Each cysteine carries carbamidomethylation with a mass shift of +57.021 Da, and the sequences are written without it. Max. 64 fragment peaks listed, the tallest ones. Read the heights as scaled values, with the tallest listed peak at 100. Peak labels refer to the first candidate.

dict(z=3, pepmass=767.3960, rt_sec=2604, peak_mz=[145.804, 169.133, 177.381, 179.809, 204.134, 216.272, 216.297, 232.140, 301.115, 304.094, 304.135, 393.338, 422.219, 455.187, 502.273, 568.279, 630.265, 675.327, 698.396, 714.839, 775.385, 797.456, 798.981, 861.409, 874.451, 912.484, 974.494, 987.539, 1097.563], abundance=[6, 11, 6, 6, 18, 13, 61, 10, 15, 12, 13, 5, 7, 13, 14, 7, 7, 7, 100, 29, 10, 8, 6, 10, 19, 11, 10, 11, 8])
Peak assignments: internal-GQD = 301.115; b4 = 422.219; y6 = 502.273; y8 = 698.396; b8 = 775.385; y9 = 797.456; b9 = 874.451; y10 = 912.484; b10 = 987.539; y12 = 1097.563
Putative IDs:
1) GVHQGPQAVLSEGQDVPVAGAGAR, strong
Molecular formula: C97H158N32O33
Precursor error: -0.3 ppm
Matched intensity: 45%
Cleavages seen: 9 of 23
Source protein: Solute carrier family 38 member 10 (SLC38A10, A0A3Q1LQW5)
Residues: 590-613
Organism: Bos taurus
Measured neutral mass: 2299.166 Da
Order not fixed by the main ion series: G1-Q4, G5-A8, S11-E12, G13-Q14, P17-V18, A19-R24

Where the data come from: Organism: Bos taurus. The digesting enzyme was trypsin. Spectra were acquired by HCD fragmentation; the instrument was Q Exactive HF.